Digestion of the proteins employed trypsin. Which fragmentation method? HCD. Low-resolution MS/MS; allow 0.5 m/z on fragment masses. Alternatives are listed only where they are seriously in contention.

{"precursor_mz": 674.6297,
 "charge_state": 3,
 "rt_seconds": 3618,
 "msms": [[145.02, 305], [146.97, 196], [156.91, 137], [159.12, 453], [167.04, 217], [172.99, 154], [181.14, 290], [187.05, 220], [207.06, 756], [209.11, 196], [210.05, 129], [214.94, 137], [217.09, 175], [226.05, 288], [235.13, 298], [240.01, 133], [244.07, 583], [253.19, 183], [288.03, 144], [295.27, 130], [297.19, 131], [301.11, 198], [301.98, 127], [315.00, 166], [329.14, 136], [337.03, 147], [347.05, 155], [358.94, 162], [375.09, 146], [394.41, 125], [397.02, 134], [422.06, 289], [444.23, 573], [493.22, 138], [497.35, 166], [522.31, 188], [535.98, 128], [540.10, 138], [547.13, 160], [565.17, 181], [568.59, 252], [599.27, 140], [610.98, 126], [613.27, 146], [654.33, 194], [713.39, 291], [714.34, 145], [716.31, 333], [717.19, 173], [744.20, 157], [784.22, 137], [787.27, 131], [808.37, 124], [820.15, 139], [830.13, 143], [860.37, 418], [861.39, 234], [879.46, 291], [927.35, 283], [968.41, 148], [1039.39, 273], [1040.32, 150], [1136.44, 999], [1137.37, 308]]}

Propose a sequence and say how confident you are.
SFFSASC[Carbamidomethyl]VPC[Carbamidomethyl]ADQSSFPK
Conf.: 99%
Not ruled out: none in contention

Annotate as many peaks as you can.
146.97 -> y1 | 244.07 -> y2 | 565.17 -> y5 | 808.37 -> y7 | 879.46 -> y8 | 1039.39 -> y9 | 1136.44 -> y10 | 568.59 -> y10++ | 968.41 -> y17++ | 235.13 -> b2 | 540.10 -> b5 | 787.27 -> b7 | 217.09 -> b2-H2O | 207.06 -> a2 | 1040.32 -> y9 M+1 | 1137.37 -> y10 M+1